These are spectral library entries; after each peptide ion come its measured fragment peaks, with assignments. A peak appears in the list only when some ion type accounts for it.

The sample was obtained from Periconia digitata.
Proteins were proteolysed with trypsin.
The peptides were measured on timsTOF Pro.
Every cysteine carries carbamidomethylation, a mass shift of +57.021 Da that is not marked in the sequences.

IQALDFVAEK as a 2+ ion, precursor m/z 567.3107
263.099 1 internal DF
313.183 3 b3
347.187 2 y3
362.168 2 internal DFV
446.255 3 y4
541.284 1 b5
593.328 6 y5
708.352 23 y6
821.434 24 y7
892.472 100 y8
1002.529 19 y9-H2O
1003.504 14 y9-NH3
1020.533 23 y9
1133.608 12 precursor
Match confidence: high

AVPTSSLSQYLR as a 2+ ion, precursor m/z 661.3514
518.780 2 y9-H2O^2
567.286 8 y10-H2O^2
625.832 3 y11^2
652.356 7 precursor-H2O^2
666.352 6 y5
779.431 5 y6
866.462 3 y7
953.502 14 y8
1151.603 100 y10
Match confidence: high